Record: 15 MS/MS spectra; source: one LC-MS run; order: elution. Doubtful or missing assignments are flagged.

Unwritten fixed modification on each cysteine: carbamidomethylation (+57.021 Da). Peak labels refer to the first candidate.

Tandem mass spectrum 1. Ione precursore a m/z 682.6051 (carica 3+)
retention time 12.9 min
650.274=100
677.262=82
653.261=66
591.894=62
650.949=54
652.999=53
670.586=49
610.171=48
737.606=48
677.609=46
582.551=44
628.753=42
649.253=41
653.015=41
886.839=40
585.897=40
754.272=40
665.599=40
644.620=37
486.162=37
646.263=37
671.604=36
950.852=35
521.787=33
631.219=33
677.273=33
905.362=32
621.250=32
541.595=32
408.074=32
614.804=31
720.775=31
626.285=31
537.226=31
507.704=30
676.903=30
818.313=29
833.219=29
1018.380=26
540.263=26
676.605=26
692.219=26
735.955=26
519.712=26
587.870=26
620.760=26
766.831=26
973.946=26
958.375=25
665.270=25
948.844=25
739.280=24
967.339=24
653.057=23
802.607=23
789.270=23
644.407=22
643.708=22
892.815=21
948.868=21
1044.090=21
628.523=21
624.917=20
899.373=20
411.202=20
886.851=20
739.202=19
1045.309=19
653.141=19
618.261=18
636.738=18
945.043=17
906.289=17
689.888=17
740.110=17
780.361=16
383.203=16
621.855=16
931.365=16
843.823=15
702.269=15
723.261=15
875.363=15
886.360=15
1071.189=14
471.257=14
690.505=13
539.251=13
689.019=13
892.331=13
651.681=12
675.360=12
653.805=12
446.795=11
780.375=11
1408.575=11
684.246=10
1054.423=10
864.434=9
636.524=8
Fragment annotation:
| m/z | ion |
|---|---|
| 886.839 | y14++ |
| 754.272 | y12++ |
| 818.313 | y13++ |
| 676.605 | precursor-H2O+++ |
| 411.202 | b4 |
| 780.361 | b8 |
| 383.203 | a4 |
| 886.360 | y7 |
| 539.251 | b5 |
Shortlist:
#1 SSVHQPGSHY(+79.97)CQGCAYK	0.55
#2 SSVHQPGSHYCQGCAY(+79.97)K	0.35
These differ only in where the modification sits.
Precursor neutral mass: 2044.793 Da

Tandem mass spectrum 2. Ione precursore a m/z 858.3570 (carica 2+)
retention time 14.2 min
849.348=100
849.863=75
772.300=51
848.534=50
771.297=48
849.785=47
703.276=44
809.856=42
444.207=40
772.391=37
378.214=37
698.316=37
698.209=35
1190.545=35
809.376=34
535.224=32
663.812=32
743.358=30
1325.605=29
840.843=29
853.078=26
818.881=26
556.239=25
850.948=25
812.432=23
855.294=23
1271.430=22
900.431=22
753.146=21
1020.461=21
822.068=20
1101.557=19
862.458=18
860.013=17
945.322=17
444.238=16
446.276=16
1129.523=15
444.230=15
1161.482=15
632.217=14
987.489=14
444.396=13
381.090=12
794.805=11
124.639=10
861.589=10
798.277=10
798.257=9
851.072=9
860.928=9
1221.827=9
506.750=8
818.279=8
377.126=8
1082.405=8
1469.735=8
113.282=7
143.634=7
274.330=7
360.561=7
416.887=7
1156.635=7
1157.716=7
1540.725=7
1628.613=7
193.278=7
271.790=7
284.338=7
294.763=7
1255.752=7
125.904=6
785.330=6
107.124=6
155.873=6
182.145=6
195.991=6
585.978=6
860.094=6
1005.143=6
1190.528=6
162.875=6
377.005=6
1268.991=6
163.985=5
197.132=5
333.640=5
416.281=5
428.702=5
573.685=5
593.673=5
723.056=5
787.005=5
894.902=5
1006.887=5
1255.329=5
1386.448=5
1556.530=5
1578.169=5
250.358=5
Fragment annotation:
| m/z | ion |
|---|---|
| 849.348 | precursor-H2O++ |
| 444.207 | y3 |
| 772.391 | y6 |
| 809.376 | precursor-H3PO4++ |
| 1325.605 | y12 |
| 855.294 | b7-H2O |
| 900.431 | y8 |
| 798.257 | b6-H2O |
Shortlist:
#1 FY(+79.97)HSNSGAQLSHCK	0.35
#2 FYHSNS(+79.97)GAQLSHCK	0.25
#3 FYHS(+79.97)NSGAQLSHCK	0.25
These differ only in where the modification sits.
Precursor neutral mass: 1714.699 Da

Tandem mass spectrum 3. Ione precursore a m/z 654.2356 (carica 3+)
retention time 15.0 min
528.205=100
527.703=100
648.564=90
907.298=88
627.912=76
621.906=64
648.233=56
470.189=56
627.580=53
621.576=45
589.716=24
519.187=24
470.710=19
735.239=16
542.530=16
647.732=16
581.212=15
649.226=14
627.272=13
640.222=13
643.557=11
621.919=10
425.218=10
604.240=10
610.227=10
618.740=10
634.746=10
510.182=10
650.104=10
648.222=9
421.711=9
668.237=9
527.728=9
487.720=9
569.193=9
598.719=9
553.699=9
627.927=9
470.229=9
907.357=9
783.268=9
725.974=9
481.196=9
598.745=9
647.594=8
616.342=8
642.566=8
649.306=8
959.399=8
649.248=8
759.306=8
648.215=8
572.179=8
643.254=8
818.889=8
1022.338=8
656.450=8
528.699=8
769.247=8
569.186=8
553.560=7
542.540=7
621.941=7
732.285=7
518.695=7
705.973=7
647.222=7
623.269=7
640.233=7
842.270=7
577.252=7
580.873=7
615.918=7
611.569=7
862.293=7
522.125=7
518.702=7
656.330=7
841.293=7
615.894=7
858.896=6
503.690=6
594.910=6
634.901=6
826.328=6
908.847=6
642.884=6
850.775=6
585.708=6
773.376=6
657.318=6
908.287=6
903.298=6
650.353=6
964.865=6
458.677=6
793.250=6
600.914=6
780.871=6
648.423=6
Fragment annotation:
| m/z | ion |
|---|---|
| 528.205 | y7++ isotope |
| 527.703 | y7++ |
| 648.564 | precursor-NH3+++ |
| 907.298 | b7 |
| 621.906 | precursor-H3PO4+++ isotope |
| 648.233 | precursor-H2O+++ |
| 470.189 | y6++ |
| 621.576 | precursor-H3PO4+++ |
| 589.716 | b9++ |
| 519.187 | y7-NH3++ |
| 735.239 | y10++ |
| 542.530 | y11+++ |
| 581.212 | b9-NH3++ |
| 425.218 | y3 |
| 668.237 | y4 |
| 783.268 | y5 |
| 1022.338 | b8 |
| 518.695 | y7-H2O++ |
| 647.222 | b10++ |
| 580.873 | y12+++ |
| 862.293 | y12-NH3++ |
| 522.125 | internal DY(+79.97)Y |
Shortlist:
#1 GYDRGY(+79.97)DDRDY(+79.97)YSR	0.60
#2 GYDRGY(+79.97)DDRDYY(+79.97)SR	0.25
These differ only in where the modification sits.
Precursor neutral mass: 1959.685 Da

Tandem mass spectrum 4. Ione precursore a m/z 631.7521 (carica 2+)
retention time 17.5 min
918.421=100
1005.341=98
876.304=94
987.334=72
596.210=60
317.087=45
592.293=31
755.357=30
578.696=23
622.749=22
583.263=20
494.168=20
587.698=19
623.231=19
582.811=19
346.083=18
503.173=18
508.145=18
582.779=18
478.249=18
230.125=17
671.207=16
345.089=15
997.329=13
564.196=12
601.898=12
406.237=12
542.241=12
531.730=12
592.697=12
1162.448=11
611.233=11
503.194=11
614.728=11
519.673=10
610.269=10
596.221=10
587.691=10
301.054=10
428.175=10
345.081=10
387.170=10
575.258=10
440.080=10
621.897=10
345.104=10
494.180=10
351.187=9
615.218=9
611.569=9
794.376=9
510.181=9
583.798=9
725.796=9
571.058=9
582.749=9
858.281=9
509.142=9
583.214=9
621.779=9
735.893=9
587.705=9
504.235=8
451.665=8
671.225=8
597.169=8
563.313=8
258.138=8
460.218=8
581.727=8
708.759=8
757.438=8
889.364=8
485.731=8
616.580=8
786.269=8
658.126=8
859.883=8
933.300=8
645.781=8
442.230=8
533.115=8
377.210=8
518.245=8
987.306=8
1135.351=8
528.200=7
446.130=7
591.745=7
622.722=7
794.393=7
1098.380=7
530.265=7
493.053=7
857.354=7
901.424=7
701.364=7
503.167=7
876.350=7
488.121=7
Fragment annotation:
| m/z | ion |
|---|---|
| 918.421 | y7 |
| 317.087 | a2 |
| 592.293 | y5 |
| 755.357 | y6 |
| 622.749 | precursor-H2O++ |
| 623.231 | precursor-NH3++ |
| 508.145 | b3 |
| 478.249 | y4 |
| 671.207 | b4 |
| 997.329 | b7-H2O |
| 345.081 | b2 |
| 575.258 | y5-NH3 |
| 377.210 | y3 |
| 1098.380 | b8-H2O |
Shortlist:
#1 TY(+79.97)YYNTETK	0.98
Calculated mass: 1261.4904 Da | Precursor neutral mass: 1261.490 Da

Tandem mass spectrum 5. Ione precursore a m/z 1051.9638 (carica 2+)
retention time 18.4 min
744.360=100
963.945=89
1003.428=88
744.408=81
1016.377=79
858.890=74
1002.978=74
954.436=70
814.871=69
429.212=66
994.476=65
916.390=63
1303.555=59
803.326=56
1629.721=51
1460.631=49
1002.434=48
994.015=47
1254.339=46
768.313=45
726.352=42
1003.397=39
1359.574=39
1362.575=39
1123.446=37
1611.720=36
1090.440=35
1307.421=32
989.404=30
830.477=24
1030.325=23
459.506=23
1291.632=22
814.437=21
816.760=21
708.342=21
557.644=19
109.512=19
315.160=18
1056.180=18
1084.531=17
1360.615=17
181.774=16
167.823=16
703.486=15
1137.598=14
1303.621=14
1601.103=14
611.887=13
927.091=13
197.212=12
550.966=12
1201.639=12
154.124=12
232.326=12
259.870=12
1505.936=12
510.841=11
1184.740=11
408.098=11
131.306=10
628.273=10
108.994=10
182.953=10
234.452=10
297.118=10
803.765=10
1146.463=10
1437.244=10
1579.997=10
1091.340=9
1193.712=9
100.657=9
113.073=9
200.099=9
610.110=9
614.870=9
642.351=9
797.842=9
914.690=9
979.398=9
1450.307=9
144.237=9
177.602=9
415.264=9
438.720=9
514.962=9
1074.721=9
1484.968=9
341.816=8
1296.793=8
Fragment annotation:
| m/z | ion |
|---|---|
| 744.360 | b8 |
| 1002.978 | precursor-H3PO4++ |
| 814.871 | y16++ |
| 916.390 | y8 |
| 1460.631 | y14 |
| 726.352 | b8-H2O |
| 1003.397 | y9 |
| 1359.574 | y13 |
| 1611.720 | y16-NH3 |
| 1090.440 | y10 |
Shortlist:
#1 SNVSSPATPTASSSSSTT(+79.97)PTR	0.30
#2 SNVSSPATPTASSSSSTTPT(+79.97)R	0.20
#3 SNVSSPATPTASSSSS(+79.97)TTPTR	0.15
#4 SNVSSPATPTASSSSST(+79.97)TPTR	0.10
These differ only in where the modification sits.
Precursor neutral mass: 2101.913 Da

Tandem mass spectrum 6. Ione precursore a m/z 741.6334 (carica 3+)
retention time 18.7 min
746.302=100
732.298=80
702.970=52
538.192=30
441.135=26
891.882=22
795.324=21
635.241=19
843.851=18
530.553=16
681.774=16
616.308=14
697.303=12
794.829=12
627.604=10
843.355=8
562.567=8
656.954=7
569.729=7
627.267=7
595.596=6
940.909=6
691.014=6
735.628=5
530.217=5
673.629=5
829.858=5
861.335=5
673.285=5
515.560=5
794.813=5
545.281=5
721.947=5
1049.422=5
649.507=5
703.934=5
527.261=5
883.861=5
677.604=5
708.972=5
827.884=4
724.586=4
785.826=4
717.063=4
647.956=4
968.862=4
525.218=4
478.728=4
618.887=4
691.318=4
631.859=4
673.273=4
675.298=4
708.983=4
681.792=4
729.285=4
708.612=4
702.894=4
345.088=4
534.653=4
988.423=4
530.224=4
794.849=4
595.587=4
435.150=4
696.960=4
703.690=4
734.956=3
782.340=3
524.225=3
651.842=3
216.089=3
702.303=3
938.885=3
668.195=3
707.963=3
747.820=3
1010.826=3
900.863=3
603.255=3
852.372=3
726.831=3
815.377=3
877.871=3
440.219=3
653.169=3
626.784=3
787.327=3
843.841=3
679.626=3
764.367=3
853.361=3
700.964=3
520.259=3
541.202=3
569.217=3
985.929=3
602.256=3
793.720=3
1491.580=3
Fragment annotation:
| m/z | ion |
|---|---|
| 746.302 | b14++ |
| 732.298 | y7 |
| 538.192 | y5 |
| 441.135 | y4 |
| 891.882 | b17++ |
| 795.324 | b15++ isotope |
| 635.241 | y6 |
| 681.774 | b13++ |
| 794.829 | b15++ |
| 843.355 | b16++ |
| 735.628 | precursor-H2O+++ |
| 861.335 | y8 |
| 1049.422 | b10 |
| 708.972 | precursor-H3PO4+++ |
| 785.826 | b15-H2O++ |
| 525.218 | b10++ |
| 673.273 | b13-NH3++ |
| 440.219 | y5-H3PO4 |
| 569.217 | b5 |
| 1491.580 | b14 |
Shortlist:
#1 DHMNASAQGHSPEEPPPPSS(+79.97)A	0.45
#2 DHMNASAQGHSPEEPPPPS(+79.97)SA	0.40
These differ only in where the modification sits.
Precursor neutral mass: 2221.878 Da

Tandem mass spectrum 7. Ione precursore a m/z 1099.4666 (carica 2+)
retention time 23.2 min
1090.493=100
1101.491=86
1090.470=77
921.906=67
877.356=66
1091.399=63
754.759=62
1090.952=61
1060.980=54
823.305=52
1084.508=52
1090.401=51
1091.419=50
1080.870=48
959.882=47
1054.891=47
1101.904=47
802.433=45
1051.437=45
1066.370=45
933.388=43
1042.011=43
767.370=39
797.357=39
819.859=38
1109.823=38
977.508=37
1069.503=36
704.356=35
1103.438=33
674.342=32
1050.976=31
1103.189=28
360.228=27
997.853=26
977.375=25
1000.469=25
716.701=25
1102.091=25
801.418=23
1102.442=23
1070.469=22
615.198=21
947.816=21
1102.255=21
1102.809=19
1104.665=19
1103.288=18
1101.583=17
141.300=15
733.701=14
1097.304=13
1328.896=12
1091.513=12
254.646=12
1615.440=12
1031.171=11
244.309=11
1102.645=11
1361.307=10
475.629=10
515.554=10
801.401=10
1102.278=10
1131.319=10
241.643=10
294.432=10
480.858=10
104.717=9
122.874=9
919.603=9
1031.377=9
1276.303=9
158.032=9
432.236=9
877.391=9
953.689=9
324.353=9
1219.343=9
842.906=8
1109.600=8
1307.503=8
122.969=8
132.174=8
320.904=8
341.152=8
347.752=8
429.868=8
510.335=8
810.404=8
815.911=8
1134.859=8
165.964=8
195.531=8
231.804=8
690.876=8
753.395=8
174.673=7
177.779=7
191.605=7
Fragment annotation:
| m/z | ion |
|---|---|
| 1090.470 | precursor-H2O++ |
| 1090.952 | precursor-NH3++ |
| 704.356 | y7 |
| 360.228 | y3 |
| 801.418 | y8 |
Shortlist:
#1 YLT(+79.97)NEREPY(+79.97)APGTEGNVK	0.35
#2 Y(+79.97)LT(+79.97)NEREPYAPGTEGNVK	0.25
These differ only in where the modification sits.
Precursor neutral mass: 2196.919 Da

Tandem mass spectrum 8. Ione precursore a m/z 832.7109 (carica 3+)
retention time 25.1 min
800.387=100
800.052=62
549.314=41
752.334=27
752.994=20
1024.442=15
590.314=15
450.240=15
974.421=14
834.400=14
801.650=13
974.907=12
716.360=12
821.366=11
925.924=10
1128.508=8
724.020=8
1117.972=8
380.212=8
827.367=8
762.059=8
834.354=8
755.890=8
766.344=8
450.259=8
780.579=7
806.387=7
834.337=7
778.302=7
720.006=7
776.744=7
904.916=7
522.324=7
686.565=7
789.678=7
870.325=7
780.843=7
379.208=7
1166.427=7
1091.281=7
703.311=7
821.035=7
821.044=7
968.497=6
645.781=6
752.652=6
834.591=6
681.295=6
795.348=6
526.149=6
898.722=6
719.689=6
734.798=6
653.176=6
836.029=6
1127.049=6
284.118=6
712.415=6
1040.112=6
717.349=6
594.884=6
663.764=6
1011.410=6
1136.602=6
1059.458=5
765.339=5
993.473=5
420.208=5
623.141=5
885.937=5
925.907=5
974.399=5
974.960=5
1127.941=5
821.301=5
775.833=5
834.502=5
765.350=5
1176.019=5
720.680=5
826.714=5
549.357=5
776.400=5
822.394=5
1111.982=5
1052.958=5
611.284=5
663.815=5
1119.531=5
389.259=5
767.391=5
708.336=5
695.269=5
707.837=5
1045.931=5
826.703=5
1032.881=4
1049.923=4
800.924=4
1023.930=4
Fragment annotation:
| m/z | ion |
|---|---|
| 800.387 | precursor-H3PO4+++ isotope |
| 800.052 | precursor-H3PO4+++ |
| 549.314 | b5 |
| 590.314 | y5 |
| 450.240 | b4 |
| 716.360 | b14-H3PO4++ |
| 766.344 | y13-H2O++ |
| 904.916 | b17-H3PO4++ |
| 379.208 | b3 |
| 645.781 | y10++ |
| 1011.410 | b18++ |
| 1059.458 | y19++ |
| 765.339 | b14++ |
| 974.399 | y17++ |
| 974.960 | y18-H3PO4++ |
| 1045.931 | b19-H2O++ |
| 826.703 | precursor-H2O+++ |
| 1023.930 | y18++ |
Shortlist:
#1 LQHAVPADDGTTRS(+79.97)PS(+79.97)IDSIQK	0.65
#2 LQHAVPADDGTT(+79.97)RSPS(+79.97)IDSIQK	0.05
#3 LQHAVPADDGT(+79.97)TRSPS(+79.97)IDSIQK	0.05
#4 LQHAVPADDGTT(+79.97)RS(+79.97)PSIDSIQK	0.05
These differ only in where the modification sits.
Precursor neutral mass: 2495.111 Da

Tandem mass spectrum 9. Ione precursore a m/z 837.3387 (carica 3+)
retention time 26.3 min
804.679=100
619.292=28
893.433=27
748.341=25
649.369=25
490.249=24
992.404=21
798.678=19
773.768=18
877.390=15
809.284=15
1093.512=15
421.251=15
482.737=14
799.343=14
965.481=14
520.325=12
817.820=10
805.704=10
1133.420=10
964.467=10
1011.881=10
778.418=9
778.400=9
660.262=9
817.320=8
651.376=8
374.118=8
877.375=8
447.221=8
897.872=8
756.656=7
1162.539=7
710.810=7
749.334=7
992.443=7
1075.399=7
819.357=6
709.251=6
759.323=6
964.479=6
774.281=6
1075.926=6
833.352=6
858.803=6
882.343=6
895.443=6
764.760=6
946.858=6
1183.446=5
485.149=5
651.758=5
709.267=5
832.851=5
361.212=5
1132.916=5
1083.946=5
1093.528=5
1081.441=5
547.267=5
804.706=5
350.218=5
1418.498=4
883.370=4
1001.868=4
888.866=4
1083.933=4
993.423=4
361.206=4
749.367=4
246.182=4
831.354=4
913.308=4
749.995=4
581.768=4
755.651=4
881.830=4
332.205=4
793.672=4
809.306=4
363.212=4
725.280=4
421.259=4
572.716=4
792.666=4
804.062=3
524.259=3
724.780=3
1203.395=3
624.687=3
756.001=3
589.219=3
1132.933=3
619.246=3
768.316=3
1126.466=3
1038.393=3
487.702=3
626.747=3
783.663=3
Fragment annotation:
| m/z | ion |
|---|---|
| 804.679 | precursor-H3PO4+++ |
| 619.292 | y5 |
| 490.249 | y4 |
| 1133.420 | y21-NH3++ |
| 374.118 | internal EED |
| 1075.399 | b20++ |
| 833.352 | b16-H3PO4++ |
| 882.343 | b16++ |
| 1001.868 | b19-H2O++ |
| 1083.933 | b21-H3PO4++ |
| 361.206 | y3 |
| 246.182 | y2 |
| 831.354 | precursor-H2O+++ |
| 1132.933 | b21++ |
| 619.246 | y11++ |
| 1126.466 | b11-H2O |
Shortlist:
#1 ARQEEGADASEEDPT(+79.97)PAGEEDVK	0.75
#2 ARQEEGADAS(+79.97)EEDPTPAGEEDVK	0.10
These differ only in where the modification sits.
Precursor neutral mass: 2508.994 Da

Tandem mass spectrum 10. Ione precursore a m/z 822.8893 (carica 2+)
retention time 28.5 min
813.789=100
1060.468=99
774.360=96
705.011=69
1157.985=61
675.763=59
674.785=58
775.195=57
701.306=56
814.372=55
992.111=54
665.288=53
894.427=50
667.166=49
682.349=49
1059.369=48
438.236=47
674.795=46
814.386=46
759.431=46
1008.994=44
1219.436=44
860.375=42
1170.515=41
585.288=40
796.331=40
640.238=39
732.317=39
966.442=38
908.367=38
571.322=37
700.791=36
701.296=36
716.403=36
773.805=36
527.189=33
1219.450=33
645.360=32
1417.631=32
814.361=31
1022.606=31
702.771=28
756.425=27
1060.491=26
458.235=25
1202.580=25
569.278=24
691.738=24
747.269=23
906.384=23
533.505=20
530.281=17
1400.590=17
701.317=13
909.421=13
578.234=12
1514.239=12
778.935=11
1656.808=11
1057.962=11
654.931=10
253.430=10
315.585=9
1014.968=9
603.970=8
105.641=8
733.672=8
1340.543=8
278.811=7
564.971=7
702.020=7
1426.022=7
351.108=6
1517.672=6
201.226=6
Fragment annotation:
| m/z | ion |
|---|---|
| 814.372 | precursor-NH3++ |
| 682.349 | b6 |
| 438.236 | b4-H2O |
| 1170.515 | b10-NH3 |
| 585.288 | b5 |
| 571.322 | y5 |
| 1417.631 | y12 |
| 1060.491 | y9 |
| 458.235 | y4 |
| 1400.590 | y12-NH3 |
Shortlist:
#1 QVVEEPS(+79.97)PQLPADR	0.90
Calculated mass: 1643.7556 Da | Precursor neutral mass: 1643.764 Da

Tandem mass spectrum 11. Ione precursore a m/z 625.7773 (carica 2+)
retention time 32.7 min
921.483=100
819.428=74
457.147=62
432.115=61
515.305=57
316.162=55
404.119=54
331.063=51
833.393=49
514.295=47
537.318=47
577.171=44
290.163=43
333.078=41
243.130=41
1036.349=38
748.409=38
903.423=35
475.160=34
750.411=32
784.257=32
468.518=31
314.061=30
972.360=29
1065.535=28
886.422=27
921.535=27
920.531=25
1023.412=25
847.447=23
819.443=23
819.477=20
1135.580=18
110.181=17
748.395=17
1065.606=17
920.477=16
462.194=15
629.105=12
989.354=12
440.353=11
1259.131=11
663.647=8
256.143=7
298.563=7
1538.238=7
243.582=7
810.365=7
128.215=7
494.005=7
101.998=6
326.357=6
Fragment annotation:
| m/z | ion |
|---|---|
| 819.428 | y7 |
| 432.115 | b3 |
| 404.119 | a3 |
| 331.063 | b2 |
| 514.295 | y4 |
| 748.395 | y6 |
| 920.477 | y8 |
Shortlist:
#1 SY(+79.97)TAFSERPL	0.90
Calculated mass: 1249.5380 Da | Precursor neutral mass: 1249.540 Da

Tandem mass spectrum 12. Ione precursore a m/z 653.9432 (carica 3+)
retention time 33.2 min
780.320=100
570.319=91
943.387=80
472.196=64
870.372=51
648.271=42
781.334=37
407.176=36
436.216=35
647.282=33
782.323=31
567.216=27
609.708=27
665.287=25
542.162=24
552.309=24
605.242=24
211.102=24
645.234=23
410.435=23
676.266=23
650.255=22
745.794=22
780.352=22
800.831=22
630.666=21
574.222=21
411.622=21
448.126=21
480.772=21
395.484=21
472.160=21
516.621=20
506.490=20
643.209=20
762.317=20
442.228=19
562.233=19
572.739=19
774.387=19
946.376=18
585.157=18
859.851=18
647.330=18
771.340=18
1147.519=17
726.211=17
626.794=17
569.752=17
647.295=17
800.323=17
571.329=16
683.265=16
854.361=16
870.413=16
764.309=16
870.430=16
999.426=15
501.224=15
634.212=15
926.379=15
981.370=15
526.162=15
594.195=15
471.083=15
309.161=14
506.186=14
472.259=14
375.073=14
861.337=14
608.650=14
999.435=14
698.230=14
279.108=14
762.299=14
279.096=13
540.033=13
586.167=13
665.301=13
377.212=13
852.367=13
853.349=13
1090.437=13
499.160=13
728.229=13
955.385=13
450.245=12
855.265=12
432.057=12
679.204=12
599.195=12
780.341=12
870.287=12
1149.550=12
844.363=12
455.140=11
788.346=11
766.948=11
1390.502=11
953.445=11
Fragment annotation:
| m/z | ion |
|---|---|
| 780.320 | y6 |
| 570.319 | b5 |
| 943.387 | y7 |
| 472.196 | y7++ |
| 870.372 | b7 |
| 648.271 | precursor-NH3+++ |
| 647.282 | y5-H2O |
| 665.287 | y5 |
| 552.309 | b5-H2O |
| 800.831 | y12-H2O++ isotope |
| 448.126 | internal Y(+79.97)GF |
| 762.317 | y6-H2O |
| 859.851 | y13++ |
| 800.323 | y12-H2O++ |
| 999.435 | b8-H2O |
| 852.367 | b7-H2O |
| 853.349 | b7-NH3 |
| 1090.437 | y8 |
| 1390.502 | y10 |
Shortlist:
#1 QITQVY(+79.97)GFYDECQTK	0.90
Calculated mass: 1958.8121 Da | Precursor neutral mass: 1958.808 Da

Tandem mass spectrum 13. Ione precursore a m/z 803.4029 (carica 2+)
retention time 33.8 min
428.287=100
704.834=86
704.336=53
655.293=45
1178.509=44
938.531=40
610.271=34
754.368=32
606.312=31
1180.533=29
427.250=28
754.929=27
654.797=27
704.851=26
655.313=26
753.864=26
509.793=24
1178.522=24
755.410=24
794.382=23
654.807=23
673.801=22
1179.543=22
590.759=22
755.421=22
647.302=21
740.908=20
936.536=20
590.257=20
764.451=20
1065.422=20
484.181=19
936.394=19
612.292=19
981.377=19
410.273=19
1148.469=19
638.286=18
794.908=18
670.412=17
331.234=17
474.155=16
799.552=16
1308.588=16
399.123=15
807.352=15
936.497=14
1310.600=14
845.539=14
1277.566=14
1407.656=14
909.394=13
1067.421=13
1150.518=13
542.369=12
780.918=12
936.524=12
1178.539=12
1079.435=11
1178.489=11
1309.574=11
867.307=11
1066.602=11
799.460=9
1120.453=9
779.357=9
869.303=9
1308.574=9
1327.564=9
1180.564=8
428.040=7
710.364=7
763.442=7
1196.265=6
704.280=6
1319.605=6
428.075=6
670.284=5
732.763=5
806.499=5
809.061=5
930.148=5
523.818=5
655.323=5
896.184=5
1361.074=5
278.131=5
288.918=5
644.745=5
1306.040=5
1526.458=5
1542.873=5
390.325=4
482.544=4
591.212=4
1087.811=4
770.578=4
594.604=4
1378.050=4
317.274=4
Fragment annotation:
| m/z | ion |
|---|---|
| 428.287 | y4 |
| 704.834 | y11++ isotope |
| 704.336 | y11++ |
| 1178.509 | b9 |
| 754.368 | y12++ isotope |
| 427.250 | b4 |
| 654.797 | y10++ |
| 753.864 | y12++ |
| 673.801 | b11++ |
| 1179.543 | y9 |
| 1065.422 | b8 |
| 936.394 | b7 |
| 410.273 | y4-H2O |
| 638.286 | b10++ |
| 670.412 | y6 |
| 331.234 | y3 |
| 1308.588 | y10 |
| 807.352 | b6 |
| 1407.656 | y11 |
| 1150.518 | a9 |
| 936.524 | y8 |
| 799.460 | y7 |
| 670.284 | b5 |
Shortlist:
#1 VVVEY(+79.97)HEELPALK	0.99
Calculated mass: 1604.7851 Da | Precursor neutral mass: 1604.791 Da

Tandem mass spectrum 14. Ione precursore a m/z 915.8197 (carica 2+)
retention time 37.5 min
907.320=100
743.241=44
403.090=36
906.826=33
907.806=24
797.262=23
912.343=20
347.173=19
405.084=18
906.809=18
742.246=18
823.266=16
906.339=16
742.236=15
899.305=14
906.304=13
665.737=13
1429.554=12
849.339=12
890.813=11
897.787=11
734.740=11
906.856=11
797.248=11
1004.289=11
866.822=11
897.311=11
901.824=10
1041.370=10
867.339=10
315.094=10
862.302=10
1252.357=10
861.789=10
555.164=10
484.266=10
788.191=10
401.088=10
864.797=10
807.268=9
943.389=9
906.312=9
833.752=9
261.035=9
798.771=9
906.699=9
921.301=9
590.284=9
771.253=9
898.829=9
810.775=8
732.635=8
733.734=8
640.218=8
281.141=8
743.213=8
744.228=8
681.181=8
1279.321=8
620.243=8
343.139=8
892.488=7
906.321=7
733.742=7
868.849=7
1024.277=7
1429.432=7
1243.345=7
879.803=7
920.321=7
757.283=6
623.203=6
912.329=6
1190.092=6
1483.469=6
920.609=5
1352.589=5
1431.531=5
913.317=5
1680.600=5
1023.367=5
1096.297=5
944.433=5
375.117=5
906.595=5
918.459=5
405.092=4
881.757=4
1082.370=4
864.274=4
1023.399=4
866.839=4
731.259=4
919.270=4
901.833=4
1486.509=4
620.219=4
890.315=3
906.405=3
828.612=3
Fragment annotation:
| m/z | ion |
|---|---|
| 907.320 | precursor-NH3++ |
| 906.809 | precursor-H2O++ |
| 866.822 | precursor-H3PO4++ |
| 620.243 | y11-H3PO4++ |
| 623.203 | b6 |
Shortlist:
#1 ASS(+79.97)PAESS(+79.97)PEDSGYMR	0.10
#2 ASS(+79.97)PAESSPEDS(+79.97)GYMR	0.05
#3 ASS(+79.97)PAES(+79.97)SPEDSGYMR	0.05
#4 ASSPAES(+79.97)S(+79.97)PEDSGYMR	0.05
These differ only in where the modification sits.
Precursor neutral mass: 1829.625 Da

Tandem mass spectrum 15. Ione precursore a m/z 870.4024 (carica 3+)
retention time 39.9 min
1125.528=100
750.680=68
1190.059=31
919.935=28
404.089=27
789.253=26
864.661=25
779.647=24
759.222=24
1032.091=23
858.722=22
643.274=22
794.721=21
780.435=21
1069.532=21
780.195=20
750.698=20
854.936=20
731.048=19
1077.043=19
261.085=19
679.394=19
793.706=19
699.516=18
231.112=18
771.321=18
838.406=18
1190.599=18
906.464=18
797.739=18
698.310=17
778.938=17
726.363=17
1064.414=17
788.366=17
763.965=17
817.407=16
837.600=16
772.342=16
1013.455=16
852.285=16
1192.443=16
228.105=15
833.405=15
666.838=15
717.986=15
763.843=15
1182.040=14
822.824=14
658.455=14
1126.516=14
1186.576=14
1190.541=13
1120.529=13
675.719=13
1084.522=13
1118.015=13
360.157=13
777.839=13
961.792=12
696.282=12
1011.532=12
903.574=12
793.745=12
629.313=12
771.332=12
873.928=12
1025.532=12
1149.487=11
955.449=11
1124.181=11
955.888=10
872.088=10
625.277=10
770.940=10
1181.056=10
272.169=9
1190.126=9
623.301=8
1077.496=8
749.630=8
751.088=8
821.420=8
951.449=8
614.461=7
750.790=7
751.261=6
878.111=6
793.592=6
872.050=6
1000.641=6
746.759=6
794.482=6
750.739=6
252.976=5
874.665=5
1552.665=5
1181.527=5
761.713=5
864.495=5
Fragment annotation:
| m/z | ion |
|---|---|
| 1125.528 | y19++ |
| 750.680 | y19+++ |
| 1190.059 | y20++ |
| 919.935 | y15++ |
| 231.112 | b2 |
| 1190.599 | y21-H3PO4++ |
| 906.464 | y16-H3PO4++ |
| 1120.529 | b20-H3PO4++ |
| 1084.522 | b10 |
| 360.157 | b3 |
| 771.332 | b7 |
| 955.449 | y16++ |
| 1181.056 | y20-H2O++ |
| 272.169 | y2 |
| 1077.496 | b19-NH3++ |
| 821.420 | y14-H3PO4++ |
| 1181.527 | y20-NH3++ |
Shortlist:
#1 MVEPENAVTITPLRPEDDYS(+79.97)PR	0.45
#2 MVEPENAVTITPLRPEDDY(+79.97)SPR	0.25
#3 MVEPENAVTIT(+79.97)PLRPEDDYSPR	0.20
These differ only in where the modification sits.
Precursor neutral mass: 2608.185 Da

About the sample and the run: Organism of origin: Homo sapiens. The digest was prepared with trypsin.